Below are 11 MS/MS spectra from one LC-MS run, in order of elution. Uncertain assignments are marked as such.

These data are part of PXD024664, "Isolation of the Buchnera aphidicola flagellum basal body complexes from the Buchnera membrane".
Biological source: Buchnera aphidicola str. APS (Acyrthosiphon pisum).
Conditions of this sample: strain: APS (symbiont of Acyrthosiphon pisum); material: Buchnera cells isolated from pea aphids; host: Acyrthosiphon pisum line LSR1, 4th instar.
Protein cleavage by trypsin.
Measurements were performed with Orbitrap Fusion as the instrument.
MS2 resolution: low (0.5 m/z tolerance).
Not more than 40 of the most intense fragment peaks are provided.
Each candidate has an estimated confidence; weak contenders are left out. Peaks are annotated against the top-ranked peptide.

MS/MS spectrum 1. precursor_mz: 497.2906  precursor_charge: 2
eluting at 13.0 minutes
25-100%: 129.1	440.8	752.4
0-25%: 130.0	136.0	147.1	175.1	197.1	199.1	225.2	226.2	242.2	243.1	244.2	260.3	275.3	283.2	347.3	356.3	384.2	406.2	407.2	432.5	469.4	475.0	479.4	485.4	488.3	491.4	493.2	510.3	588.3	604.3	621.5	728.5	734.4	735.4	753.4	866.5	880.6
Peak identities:
ion	m/z
y1 +K	147.1
y2 +I	260.3
y3 +S	347.3
y4 +Y	510.3
y6 +NQ	752.4
y7 +K	880.6
y7++	440.8
b3 +IKN	356.3
y1-H2O	129.1
y5-NH3	621.5
b2-NH3	225.2
y2-NH3 or b4++	243.1
imm. Y	136.0
y6 isotope	753.4
ID: IKNQYSIK, 0.99

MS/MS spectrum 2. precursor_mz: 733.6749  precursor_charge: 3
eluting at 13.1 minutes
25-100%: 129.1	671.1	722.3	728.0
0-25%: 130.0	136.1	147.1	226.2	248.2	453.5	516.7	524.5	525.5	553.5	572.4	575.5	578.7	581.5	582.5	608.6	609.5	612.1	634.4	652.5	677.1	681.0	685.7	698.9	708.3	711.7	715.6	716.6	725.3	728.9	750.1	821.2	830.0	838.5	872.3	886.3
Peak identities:
ion	m/z
y1 +K	147.1
y2 +T	248.2
y4 +LY	524.5
y7++ +HED	453.5
y12++	750.1
y14+++ +DK	581.5
b12++	716.6
b14++ +ED	838.5
y1-H2O	129.1
b9-H2O++	525.5
precursor-H2O+++	728.0
imm. Y	136.1
ID: QNNTDKNHDINHEDLYTK, 0.90

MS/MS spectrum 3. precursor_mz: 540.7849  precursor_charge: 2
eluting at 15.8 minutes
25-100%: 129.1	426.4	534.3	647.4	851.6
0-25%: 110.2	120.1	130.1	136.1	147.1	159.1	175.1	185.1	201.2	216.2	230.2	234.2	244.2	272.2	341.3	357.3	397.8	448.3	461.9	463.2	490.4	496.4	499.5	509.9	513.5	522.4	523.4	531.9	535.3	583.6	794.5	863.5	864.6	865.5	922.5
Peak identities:
ion	m/z
y1 +R	175.1
y3 +C[Carbamidomethyl]K	463.2
y4 +A	534.3
y5 +L	647.4
y6 +F	794.5
y6++	397.8
y7 +G	851.6
y7++	426.4
y8 +A	922.5
y8++	461.9
y9++ +G	490.4
b2 +TG	159.1
b3 +A	230.2
precursor-H2O++	531.9
imm. F	120.1
y4 isotope	535.3
ID: TGAGFLAC[Carbamidomethyl]KR, 0.99

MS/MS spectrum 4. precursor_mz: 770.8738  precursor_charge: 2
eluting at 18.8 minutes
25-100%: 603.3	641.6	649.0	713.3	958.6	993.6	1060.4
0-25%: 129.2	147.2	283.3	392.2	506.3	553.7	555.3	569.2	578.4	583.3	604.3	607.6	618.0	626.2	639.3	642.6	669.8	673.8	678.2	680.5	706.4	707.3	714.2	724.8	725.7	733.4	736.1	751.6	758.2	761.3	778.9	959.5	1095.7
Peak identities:
ion	m/z
y1 +K	147.2
y9	958.6
y10 +H	1095.7
b3 +APN	283.3
b5 +YH	583.3
b6 +P	680.5
y1-H2O	129.2
a5	555.3
y9 isotope	959.5
ID: APNYHPDDINSAVK, 0.90

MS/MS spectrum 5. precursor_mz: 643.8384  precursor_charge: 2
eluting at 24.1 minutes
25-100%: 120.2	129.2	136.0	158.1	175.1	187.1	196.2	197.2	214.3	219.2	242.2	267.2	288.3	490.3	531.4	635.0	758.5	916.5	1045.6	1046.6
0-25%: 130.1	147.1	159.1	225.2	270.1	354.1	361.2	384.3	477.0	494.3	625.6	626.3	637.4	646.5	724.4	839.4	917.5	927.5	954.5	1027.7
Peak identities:
ion	m/z
y1 +R	175.1
y3 +GE	361.2
y5 +GI	531.4
y7 +IN	758.5
y9 +GT	916.5
y10 +E	1045.6
b2 +QI	242.2
b2-NH3	225.2
b3-NH3	354.1
a2	214.3
precursor-H2O++	635.0
y9 isotope	917.5
y10 isotope	1046.6
ID: QIEGTINGIGER, 0.99

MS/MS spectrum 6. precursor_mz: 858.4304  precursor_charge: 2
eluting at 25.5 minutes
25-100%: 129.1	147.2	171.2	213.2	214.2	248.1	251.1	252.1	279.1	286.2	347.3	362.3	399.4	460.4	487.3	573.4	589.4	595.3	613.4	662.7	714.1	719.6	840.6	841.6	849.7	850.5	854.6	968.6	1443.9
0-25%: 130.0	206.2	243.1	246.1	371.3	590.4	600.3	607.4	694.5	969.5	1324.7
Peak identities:
ion	m/z
y1 +K	147.2
y2 +T	248.1
y3 +N	362.3
y5 +NI	589.4
y7 +HQ	854.6
y8 +N	968.6
y11 +ENI	1324.7
y11++	662.7
y12++ +I	719.6
b2 +MF	279.1
y1-H2O	129.1
a2	251.1
a5	607.4
precursor-H2O++	849.7
y8 isotope	969.5
ID: MFIENINHQNINTK, 0.99

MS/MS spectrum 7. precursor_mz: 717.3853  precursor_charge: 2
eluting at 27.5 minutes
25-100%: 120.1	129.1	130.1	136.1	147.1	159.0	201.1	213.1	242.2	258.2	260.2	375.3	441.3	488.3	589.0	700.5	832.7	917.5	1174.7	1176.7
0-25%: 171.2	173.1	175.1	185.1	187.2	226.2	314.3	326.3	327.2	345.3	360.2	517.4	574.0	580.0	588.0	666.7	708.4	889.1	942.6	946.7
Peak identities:
ion	m/z
y1 +K	147.1
y2 +I	260.2
y3 +D	375.3
y4 +I	488.3
y6 +PD	700.5
y8 +NK	942.6
y10 +SF	1176.7
y10++	589.0
b2 +TG	159.0
b3 +V	258.2
b4 +S	345.3
b11	1174.7
b11++	588.0
y1-H2O	129.1
y2-H2O	242.2
y10-H2O++	580.0
b4-H2O	327.2
precursor-H2O++	708.4
imm. F	120.1
ID: TGVSFNKPDIDIK, 0.99

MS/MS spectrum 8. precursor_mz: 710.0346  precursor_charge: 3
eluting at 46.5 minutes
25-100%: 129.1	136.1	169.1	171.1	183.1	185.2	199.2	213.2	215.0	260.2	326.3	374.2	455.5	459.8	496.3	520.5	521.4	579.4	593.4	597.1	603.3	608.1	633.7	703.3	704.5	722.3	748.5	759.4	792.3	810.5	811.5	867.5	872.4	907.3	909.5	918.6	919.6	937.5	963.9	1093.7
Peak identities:
ion	m/z
y5	593.4
y6 +E	722.3
y8 +PV	918.6
b2 +TP	199.2
b6	703.3
b8 +YA	937.5
y1-H2O	129.1
a2	171.1
imm. Y	136.1
ID: TPIYLDYAATTPVEFEVAK, 0.90

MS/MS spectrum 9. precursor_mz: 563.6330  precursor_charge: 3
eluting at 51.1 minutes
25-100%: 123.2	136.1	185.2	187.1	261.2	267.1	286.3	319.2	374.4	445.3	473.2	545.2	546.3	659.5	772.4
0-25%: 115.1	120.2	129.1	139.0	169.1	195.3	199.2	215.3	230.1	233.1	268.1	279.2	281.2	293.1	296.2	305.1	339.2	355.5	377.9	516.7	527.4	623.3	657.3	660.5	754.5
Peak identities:
ion	m/z
y3 +GGK	261.2
y4 +L	374.4
y5 +A	445.3
y6 +T	546.3
y7 +I	659.5
b2 +DN	230.1
b4 +NE	473.2
b6 +IA	657.3
y1-H2O	129.1
y8-H2O++ or b7++	377.9
b7 or y8-H2O	754.5
imm. Y	136.1
y7 isotope	660.5
ID: DNNEIAPYIITALGGK, 0.99

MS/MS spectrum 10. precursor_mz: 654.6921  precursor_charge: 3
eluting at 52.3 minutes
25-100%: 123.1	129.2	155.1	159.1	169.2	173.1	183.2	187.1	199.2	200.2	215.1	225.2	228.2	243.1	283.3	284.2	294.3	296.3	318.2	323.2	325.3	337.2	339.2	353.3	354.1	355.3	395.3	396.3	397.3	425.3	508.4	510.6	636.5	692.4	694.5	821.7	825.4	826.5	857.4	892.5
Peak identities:
ion	m/z
y4	508.4
y7 +ADM	825.4
a2	199.2
ID: LLSILEINQLADMPTYK, 0.60

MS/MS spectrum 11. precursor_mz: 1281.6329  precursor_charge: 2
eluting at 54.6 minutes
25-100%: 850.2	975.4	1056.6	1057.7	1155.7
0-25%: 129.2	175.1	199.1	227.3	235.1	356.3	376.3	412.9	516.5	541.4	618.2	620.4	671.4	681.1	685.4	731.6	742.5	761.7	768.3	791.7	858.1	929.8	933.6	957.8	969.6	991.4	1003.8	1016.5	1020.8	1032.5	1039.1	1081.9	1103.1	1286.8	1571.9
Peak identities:
ion	m/z
y1 +R	175.1
y4 +VEI	516.5
y9	1056.6
y10 +V	1155.7
y11 +M	1286.8
y14 +GEV	1571.9
b3 +LNQ	356.3
b8	991.4
y9 isotope	1057.7
ID: LNQMEDLFGEVMVPSQEVVEIR, 0.90